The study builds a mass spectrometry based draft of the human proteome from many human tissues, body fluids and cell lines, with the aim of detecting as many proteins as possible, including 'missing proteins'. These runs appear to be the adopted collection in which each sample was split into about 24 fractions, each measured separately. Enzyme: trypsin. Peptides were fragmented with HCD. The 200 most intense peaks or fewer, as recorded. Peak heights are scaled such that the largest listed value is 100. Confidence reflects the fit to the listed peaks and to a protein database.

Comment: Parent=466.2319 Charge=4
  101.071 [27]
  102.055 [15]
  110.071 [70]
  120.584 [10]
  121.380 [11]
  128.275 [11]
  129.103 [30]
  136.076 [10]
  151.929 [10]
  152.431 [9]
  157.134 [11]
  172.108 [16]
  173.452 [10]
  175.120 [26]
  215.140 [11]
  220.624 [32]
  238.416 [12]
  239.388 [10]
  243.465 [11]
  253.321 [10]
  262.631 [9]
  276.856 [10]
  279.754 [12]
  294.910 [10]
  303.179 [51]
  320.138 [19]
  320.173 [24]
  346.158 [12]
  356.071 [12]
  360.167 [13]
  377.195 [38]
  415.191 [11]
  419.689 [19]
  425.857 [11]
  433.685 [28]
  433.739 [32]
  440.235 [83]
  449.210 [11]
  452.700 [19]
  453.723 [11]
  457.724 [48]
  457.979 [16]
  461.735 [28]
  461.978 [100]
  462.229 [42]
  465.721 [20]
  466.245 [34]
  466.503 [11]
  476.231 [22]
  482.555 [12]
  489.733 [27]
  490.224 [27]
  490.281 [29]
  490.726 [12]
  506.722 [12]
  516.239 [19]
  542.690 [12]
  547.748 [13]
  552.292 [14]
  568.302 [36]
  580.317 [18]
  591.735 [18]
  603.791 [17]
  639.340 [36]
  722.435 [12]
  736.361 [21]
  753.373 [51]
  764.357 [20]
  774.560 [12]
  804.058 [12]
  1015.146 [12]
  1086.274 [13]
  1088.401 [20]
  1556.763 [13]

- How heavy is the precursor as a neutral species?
  1860.898 Da, calculated as (m/z − 1.00728) × 4.

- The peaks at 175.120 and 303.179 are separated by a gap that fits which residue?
  The separation is 128.059, consistent with glutamine (Q) at residue mass 128.059.

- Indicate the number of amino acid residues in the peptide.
  Residue count: 15.

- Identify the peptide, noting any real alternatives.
  QAHKC(cam)EELLNAQHQR
Conf.: 99%
Could also be: none found

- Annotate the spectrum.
  175.120: y1, 303.179: y2, 440.235: y3, 220.624: y3²⁺, 568.302: y4, 639.340: y5, 320.173: y5²⁺, 753.373: y6, 377.195: y6²⁺, 433.739: y7²⁺, 490.281: y8²⁺, 736.361: y6-NH3, 320.138: b3-NH3, 433.685: b7-NH3²⁺, 489.733: b8-H2O²⁺, 490.224: b8-NH3²⁺, 603.791: b10-NH3²⁺, 101.071: a1, 172.108: a2, 461.735: p-H2O⁴⁺, 461.978: p-NH3⁴⁺, 102.055: imm. E, 110.071: imm. H, 462.229: p-NH3⁴⁺ M+1, 490.726: b8-NH3²⁺ M+1

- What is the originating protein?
  Coiled-coil domain-containing protein 91 (CCDC91, Q7Z6B0), residues 243 to 257.

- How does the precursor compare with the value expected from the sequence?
  The calculated m/z is 466.2326, so the error is -1.5 ppm.